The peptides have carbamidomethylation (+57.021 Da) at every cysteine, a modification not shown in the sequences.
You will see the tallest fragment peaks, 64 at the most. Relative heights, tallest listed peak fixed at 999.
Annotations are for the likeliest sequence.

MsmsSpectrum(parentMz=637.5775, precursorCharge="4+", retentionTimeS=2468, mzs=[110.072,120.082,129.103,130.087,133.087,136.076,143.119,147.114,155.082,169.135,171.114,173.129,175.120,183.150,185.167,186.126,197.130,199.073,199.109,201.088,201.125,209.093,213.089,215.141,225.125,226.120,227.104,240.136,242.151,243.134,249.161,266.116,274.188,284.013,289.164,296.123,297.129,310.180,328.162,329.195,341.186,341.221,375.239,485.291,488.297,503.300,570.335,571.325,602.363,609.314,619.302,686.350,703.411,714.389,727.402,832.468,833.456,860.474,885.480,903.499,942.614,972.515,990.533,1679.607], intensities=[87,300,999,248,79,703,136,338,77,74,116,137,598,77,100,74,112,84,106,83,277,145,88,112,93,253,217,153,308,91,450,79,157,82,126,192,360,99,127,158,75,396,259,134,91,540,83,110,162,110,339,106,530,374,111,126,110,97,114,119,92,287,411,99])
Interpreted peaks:
- 175.120: y1
- 503.300: y4
- 703.411: y6
- 990.533: y9
- 972.515: y9-H2O
- 375.239: y3
- 602.363: y5
- 274.188: y2
- 485.291: y4-H2O
- 832.468: y7
- 903.499: y8
- 885.480: y8-H2O
Sequence: QGLECAAKCIVNNVSAETVQTVR
Est. probability: 0.90
Other contenders: none in contention
Modified residues: only the fixed ones
Chemical formula: C104H179N33O37S2
Calculated monoisotopic mass: 2546.2581 Da
Error: +8.9 ppm
Explained intensity: 27%
Backbone bonds with an ion: 9 of 22
Source protein: Spartin (SPART, Q8N0X7)
Species: Homo sapiens
Stretches of unproven order: Q1-V14

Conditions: Sample organism: Homo sapiens. Note that fragmentation was by HCD.